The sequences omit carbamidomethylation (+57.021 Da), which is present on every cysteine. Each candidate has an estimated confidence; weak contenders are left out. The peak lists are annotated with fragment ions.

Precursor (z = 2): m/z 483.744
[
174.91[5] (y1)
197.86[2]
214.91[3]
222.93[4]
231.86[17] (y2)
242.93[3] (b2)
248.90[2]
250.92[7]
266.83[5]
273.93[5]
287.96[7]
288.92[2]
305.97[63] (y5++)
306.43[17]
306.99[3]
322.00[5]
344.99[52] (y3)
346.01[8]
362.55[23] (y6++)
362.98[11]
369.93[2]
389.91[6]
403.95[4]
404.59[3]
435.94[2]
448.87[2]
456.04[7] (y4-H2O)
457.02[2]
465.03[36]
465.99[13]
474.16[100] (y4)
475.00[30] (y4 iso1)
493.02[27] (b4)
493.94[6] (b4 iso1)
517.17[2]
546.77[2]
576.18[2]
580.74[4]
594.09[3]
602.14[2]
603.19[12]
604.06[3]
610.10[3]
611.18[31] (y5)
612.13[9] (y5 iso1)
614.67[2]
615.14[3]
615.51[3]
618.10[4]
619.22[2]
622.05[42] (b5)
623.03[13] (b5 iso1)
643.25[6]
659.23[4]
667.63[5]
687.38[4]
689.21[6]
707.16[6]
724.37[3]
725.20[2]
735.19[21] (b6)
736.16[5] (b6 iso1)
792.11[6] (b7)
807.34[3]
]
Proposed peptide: [-17.0265]-QMLHEIGR
Conf.: very strong
Competing matches: n/a
Modified residues: cyclisation to pyroglutamate on the N-terminus
Elemental formula: C41H67N13O12S
Monoisotopic mass: 965.4753 Da
Intensity explained: 66%
Bonds covered: 6 of 7
Measured neutral mass: 965.473 Da

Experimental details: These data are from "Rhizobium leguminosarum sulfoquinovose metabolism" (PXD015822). The sample comes from Rhizobium cf. leguminosarum. Sample details: material: whole cell lysate; treatment: sulfoquinovose. Protease for the digest: trypsin. Instrument: LTQ Orbitrap Elite (fragmentation by CID). Fragment m/z values are accurate only to about 0.5.